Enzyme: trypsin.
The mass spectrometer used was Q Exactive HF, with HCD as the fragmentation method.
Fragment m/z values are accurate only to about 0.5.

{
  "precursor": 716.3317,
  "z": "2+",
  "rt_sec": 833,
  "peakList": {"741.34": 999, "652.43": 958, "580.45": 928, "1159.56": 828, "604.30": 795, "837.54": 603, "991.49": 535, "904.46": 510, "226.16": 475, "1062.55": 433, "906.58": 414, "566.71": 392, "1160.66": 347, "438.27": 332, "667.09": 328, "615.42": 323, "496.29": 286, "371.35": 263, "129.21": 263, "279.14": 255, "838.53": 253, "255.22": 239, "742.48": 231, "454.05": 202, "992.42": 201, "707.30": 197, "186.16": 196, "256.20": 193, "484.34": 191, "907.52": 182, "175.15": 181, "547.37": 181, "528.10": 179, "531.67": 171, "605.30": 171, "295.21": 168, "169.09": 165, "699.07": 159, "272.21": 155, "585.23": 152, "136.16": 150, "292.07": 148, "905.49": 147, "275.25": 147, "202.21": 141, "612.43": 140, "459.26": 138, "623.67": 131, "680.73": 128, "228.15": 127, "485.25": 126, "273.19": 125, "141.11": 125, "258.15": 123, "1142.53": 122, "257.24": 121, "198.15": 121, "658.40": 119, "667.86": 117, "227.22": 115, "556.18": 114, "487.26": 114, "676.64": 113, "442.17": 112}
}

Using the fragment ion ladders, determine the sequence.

Charge 2+ and m/z 716.3317 put the neutral mass of the precursor at 1430.649 Da.

Reading the y ions from the C-terminus, with water plus a proton (19.018) as the start:
y1 175.15: +156.13 = R
y2 272.21: +97.06 = P
y(n) 547.37: +275.16 = a gap that fits C(+57.02) + D, or F + K/Q, or K/Q + M(+15.99) (order open)
y(n) 604.30: +56.93 = G
y(n) 741.34: +137.04 = H
y(n) 904.46: +163.12 = Y
y(n) 991.49: +87.03 = S
y(n) 1062.55: +71.06 = A
y(n) 1159.56: +97.01 = P
Subtracting the last y ion from MH+: 272.10 = an unassigned stretch

Reading the b ions from the N-terminus, with a proton (1.007) as the start:
b(n) 129.21: +128.20 = a gap that fits K/Q, or A + G (order open)
b(n) 186.16: +56.95 = G
b(n) 273.19: +87.03 = S

So far the sequence reads [128.20 Da]GSPASYHG[275.16 Da]PR, with masses in place of the unread parts.

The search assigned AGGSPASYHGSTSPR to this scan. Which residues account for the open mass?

AG weighs 128.059, for the gap of 128.20.
STS weighs 275.112, for the gap of 275.16.
Total: 1430.654 Da calculated, 1430.649 Da from the precursor.

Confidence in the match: 99%
Ion assignments: b2 (129.21), Imm-Y (136.16), y1 (175.15), b3 (186.16), y2-NH3 or b4-H2O (255.22), y2 (272.21), b4 (273.19), y7++ (371.35), y9++ (496.29), y5 (547.37), y11++ (580.45), y6 (604.30), y6 iso1 (605.30), y13++ (652.43), precursor-H2O++ (707.30), y7 (741.34), y7 iso1 (742.48), y8 (904.46), y8 iso1 (905.49), y9 (991.49), y9 iso1 (992.42), y10 (1062.55), b13-H2O or y11-NH3 (1142.53), y11 (1159.56), y11 iso1 (1160.66)